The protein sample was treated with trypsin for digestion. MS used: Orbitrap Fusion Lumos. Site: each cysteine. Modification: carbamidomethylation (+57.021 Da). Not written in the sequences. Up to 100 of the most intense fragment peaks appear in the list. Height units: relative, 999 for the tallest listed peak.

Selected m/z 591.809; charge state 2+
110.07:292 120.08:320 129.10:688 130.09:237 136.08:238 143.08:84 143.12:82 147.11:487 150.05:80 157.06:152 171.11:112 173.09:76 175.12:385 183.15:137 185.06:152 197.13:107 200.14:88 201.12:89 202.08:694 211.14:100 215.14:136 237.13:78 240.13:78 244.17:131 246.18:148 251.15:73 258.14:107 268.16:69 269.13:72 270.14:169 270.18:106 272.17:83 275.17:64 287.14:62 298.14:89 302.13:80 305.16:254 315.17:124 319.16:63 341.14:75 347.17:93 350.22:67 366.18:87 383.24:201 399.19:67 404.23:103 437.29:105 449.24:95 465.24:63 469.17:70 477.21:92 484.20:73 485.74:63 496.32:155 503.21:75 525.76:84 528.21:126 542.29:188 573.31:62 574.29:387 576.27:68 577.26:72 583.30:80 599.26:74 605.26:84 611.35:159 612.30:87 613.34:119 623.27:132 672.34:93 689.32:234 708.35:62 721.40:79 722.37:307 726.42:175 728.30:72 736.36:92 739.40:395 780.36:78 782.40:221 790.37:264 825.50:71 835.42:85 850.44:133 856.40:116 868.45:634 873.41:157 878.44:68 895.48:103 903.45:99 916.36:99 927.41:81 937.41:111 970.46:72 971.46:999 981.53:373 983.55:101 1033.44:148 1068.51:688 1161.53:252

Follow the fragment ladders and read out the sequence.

Neutral mass 1181.603 Da (precursor m/z 591.809, 2+).

y series, C-terminal end first, starting from the mass of water plus a proton (19.018):
y1 147.11: +128.09 = K
y2 246.18: +99.07 = V
y3 383.24: +137.06 = H
y4 496.32: +113.08 = L/I
y5 611.35: +115.03 = D
y6 739.40: +128.05 = Q
y7 868.45: +129.05 = E
y8 981.53: +113.08 = L/I
Last y ion to MH+: 201.08 = a mass that would fit N + S

b ladder as read from the N-terminus, with a proton (1.007) as the base:
b2 202.08: +201.07 = a mass that would fit N + S
b3 315.17: +113.09 = L/I

These singly charged ions give only part of the sequence: [201.07 Da]LEQDLHVK. L stands for leucine or isoleucine, which have the same mass.

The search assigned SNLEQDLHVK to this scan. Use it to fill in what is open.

Gap 201.07 -> SN (201.075)
Peptide mass: 1181.604 Da (calculated).

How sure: confident, 99%
Interpreted peaks: y1+ at 147.11 | y2+ at 246.18 | y3+ at 383.24 | y4+ at 496.32 | y5+ at 611.35 | y6+ at 739.40 | y7+ at 868.45 | y8+ at 981.53 | b2+ at 202.08 | b3+ at 315.17 | y1-H2O+ at 129.10 | y1-NH3+ at 130.09 | y6-H2O+ at 721.40 | y7-H2O+ at 850.44 | b2-NH3+ at 185.06 | b3-NH3+ at 298.14 | precursor-NH3++ at 583.30 | int(LHV) at 350.22 | int(DLH) at 366.18 | int(DLHV) at 465.24 | imm. H at 110.07